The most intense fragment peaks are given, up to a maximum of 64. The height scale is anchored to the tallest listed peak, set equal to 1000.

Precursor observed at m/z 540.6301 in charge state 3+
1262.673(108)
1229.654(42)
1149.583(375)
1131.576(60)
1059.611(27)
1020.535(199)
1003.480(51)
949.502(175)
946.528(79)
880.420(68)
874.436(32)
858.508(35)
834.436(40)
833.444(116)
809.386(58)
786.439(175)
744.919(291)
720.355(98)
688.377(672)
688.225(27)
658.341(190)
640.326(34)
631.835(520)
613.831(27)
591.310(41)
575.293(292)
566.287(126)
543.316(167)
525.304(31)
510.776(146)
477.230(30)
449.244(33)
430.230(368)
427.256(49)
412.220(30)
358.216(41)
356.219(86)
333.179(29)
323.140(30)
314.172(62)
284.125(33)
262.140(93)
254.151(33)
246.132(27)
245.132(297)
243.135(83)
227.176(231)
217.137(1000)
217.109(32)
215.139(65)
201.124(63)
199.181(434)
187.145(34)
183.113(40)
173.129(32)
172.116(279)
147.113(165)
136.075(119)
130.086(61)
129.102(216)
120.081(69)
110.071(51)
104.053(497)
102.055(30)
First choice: MLIIEAYKDLPADK (99%)
Precursor mass error: +2.7 ppm; Explained intensity: 84%; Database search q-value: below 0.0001; Protein: Carboxyl-terminal protease (Celly_1306, F0RH93); Protein positions: 108-121; Species: Cellulophaga lytica; Residues the ladder does not order: none
Fragment annotation: imm. E at 102.055, imm. M at 104.053, y1-H2O at 129.102, y1-NH3 at 130.086, imm. Y at 136.075, y1 at 147.113, internal-LI-CO at 199.181, internal-IE-CO at 215.139, a2 at 217.137, internal-LI at 227.176, internal-IE at 243.135, b2 at 245.132, y2 at 262.140, internal-PAD at 284.125, internal-IEA at 314.172, y3 at 333.179, internal-IIE at 356.219, b3 at 358.216, y4-H2O at 412.220, internal-IIEA at 427.256, y4 at 430.230, y9^2 at 510.776, y5-H2O at 525.304, y5 at 543.316, y10-H2O^2 at 566.287, y10^2 at 575.293, y11^2 at 631.835, y6-H2O at 640.326, y6 at 658.341, y12^2 at 688.377, y13^2 at 744.919, y7 at 786.439, b7 at 834.436, y8 at 949.502, y9 at 1020.535, y10-H2O at 1131.576, y10 at 1149.583, y11 at 1262.673

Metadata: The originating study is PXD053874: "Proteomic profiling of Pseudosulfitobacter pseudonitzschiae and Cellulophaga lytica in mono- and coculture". The study covers Cellulophaga lytica and Pseudosulfitobacter pseudonitzschiae. Sample conditions: material: cells from agar colonies; medium: RMAR agar (1.2% agar). Enzyme used for proteolysis: trypsin. Acquisition: HCD on Orbitrap Exploris 480.